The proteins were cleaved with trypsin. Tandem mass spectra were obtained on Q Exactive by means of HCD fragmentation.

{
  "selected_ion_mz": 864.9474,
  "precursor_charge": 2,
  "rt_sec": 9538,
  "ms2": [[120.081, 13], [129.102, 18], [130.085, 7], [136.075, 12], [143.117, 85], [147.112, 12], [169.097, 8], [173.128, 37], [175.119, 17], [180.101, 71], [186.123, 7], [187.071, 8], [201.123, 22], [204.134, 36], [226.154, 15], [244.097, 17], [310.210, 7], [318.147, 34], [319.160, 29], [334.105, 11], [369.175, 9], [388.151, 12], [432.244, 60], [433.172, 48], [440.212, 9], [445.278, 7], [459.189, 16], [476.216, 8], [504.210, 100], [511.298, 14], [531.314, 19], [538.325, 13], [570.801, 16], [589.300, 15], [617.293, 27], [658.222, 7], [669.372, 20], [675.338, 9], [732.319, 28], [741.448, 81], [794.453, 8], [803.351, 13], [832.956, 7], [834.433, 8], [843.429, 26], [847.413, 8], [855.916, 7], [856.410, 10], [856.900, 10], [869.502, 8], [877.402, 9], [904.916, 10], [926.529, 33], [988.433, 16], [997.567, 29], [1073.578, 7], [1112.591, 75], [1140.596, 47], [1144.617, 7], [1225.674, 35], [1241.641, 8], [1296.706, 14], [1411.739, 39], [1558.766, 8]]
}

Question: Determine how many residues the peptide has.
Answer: Residues: 16.

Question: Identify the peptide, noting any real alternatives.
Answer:
1. [Carbamidomethyl]-LM[Oxidation]DAIDAGQPLVLDGK	strong, 85%

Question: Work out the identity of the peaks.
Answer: y1+ (147.11), y2+ (204.13), y3+ (319.16), y4+ (432.24), y5+ (531.31), y7+ (741.45), y8+ (869.50), y9+ (926.53), y10+ (997.57), y11+ (1112.59), y12+ (1225.67), y13+ (1296.71), y14+ (1411.74), y15+ (1558.77), b2+ (318.15), b3+ (433.17), b4+ (504.21), b5+ (617.29), b6+ (732.32), b7+ (803.35), b9+ (988.43), y1-H2O+ (129.10), y1-NH3+ (130.09), y2-H2O+ (186.12), b3-CH4SO+ (369.18), b4-CH4SO+ (440.21), a1+ (143.12), a4+ (476.22), a5+ (589.30), internal-DA (187.07), internal-PLV (310.21), internal-M[Oxidation]DA (334.11), internal-PLVLD (538.33)

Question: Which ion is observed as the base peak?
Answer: m/z 504.210, ion b4+, the first 4 residues (LMDA), charge 1+.

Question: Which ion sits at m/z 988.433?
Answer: The ion at m/z 988.433 is b9+, corresponding to the first 9 residues (LMDAIDAGQ), charge 1+.

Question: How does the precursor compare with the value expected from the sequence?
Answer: The theoretical value, m/z 864.9455, yields a relative error of +2.2 ppm.